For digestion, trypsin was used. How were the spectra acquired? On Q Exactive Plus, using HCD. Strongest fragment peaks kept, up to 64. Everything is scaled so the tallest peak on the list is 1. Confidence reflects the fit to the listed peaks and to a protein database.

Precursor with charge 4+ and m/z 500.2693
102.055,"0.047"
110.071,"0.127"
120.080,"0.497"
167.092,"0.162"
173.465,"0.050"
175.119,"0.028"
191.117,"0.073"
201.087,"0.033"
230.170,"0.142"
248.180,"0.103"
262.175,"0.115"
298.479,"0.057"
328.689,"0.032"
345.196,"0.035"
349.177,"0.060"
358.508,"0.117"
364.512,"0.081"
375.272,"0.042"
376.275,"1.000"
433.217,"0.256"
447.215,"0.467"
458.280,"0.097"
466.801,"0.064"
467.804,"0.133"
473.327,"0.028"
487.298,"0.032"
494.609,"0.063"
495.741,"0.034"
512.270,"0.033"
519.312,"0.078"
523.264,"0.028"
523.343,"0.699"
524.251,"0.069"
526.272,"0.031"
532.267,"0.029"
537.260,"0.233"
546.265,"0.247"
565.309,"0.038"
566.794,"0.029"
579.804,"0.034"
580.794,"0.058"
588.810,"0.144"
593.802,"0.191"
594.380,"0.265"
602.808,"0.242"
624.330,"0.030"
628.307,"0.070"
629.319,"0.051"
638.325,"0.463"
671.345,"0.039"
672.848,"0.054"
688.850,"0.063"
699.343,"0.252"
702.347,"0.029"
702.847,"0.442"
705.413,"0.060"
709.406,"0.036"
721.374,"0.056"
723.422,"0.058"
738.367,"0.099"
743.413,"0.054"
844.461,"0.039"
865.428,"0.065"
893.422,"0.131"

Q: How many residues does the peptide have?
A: Residues: 13.

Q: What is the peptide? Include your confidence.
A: [TMT6plex]-TC[Carbamidomethyl]HAH[Carbamidomethyl]PTLAEAFK[TMT6plex] (90%)

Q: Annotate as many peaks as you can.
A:
m/z 102.055: imm(E)
m/z 110.071: imm(H)
m/z 120.080: imm(F)
m/z 201.087: internal-AE
m/z 230.170: cleaved tag
m/z 262.175: y2 2+
m/z 298.479: b5 3+
m/z 364.512: b7 3+
m/z 376.275: y1
m/z 447.215: b5 2+
m/z 495.741: b6 2+
m/z 512.270: internal-PTLAE
m/z 523.343: y2
m/z 537.260: b7-H2O 2+
m/z 546.265: b7 2+
m/z 593.802: b8-H2O 2+
m/z 594.380: y3
m/z 602.808: b8 2+
m/z 628.307: b3
m/z 629.319: b9-H2O 2+
m/z 638.325: b9 2+
m/z 671.345: a4
m/z 699.343: b4
m/z 702.847: b10 2+
m/z 705.413: y4-H2O
m/z 723.422: y4
m/z 738.367: b11 2+
m/z 865.428: a5
m/z 893.422: b5

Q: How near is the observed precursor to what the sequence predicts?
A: Compared with the calculated m/z (500.2712), the error amounts to -3.9 ppm.

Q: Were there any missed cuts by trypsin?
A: Count: 0.

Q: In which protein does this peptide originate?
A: Dihydrolipoamide dehydrogenase (CTHT_0048590, G0SB20, Chaetomium thermophilum), residues 479 to 491.

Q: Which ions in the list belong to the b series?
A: b3, b4, b5, b6, b7, b8, b9, b10 and b11.